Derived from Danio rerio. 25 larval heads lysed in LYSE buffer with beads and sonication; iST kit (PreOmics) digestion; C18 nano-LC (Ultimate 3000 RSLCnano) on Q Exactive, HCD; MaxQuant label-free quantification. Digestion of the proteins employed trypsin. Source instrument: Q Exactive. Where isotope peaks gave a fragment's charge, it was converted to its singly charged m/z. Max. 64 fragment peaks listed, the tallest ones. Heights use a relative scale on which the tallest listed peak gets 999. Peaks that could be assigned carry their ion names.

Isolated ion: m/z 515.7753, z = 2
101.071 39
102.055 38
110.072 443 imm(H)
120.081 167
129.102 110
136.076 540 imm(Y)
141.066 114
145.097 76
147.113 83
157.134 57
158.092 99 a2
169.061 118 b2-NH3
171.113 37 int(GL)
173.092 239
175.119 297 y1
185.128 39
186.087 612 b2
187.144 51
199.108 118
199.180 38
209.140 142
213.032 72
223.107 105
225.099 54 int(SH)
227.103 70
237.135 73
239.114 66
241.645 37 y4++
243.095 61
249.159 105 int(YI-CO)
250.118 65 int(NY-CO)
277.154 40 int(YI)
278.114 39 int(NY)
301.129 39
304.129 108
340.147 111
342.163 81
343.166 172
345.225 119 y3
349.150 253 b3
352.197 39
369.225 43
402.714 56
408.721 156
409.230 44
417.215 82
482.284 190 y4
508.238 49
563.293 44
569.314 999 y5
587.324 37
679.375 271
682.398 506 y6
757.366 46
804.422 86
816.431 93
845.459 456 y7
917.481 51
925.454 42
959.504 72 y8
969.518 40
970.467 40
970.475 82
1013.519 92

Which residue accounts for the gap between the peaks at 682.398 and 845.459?
It works out to 163.061, which fits tyrosine (Y) (residue mass 163.063).

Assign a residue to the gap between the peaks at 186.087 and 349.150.
The interval measures 163.063 and matches tyrosine (Y), residue mass 163.063.

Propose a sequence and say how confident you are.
{"ANYISHGLR": "very strong, 99%"}

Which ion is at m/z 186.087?
Peak at m/z 186.087, assigned b2: the first 2 residues (AN), charge 1+.